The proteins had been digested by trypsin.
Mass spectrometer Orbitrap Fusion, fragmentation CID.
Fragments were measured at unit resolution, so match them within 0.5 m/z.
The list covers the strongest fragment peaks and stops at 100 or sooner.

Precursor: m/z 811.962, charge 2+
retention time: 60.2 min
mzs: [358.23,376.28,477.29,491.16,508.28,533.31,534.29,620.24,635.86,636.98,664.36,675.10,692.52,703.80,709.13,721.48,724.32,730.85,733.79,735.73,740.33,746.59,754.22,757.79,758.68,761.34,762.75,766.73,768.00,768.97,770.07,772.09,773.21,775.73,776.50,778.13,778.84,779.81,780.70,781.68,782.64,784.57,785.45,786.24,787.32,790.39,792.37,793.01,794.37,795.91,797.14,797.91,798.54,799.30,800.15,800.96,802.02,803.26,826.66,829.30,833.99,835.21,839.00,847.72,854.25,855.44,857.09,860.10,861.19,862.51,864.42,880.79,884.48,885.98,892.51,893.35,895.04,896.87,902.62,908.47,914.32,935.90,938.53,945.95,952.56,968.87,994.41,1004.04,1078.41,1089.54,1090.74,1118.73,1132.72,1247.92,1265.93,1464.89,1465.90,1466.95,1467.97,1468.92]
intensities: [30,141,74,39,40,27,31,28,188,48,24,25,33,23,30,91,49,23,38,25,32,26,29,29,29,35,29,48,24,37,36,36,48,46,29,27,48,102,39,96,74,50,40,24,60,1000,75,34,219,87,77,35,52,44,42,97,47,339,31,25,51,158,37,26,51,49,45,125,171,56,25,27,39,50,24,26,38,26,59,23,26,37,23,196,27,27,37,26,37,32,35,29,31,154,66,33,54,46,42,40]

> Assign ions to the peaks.
376.28 [y1], 477.29 [a2], 721.48 [y4], 803.26 [p-18^2], 902.62 [b5], 1118.73 [y7], 1132.72 [b7], 1247.92 [b8]

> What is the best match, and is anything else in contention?
[TMT6plex]-QFNK[Acetyl]LTEDK[TMT6plex]
Confidence: confident
Alternatives: none in contention

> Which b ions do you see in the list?
b5, b7 and b8.

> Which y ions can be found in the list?
y1, y4 and y7.

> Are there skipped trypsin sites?
Count: 0.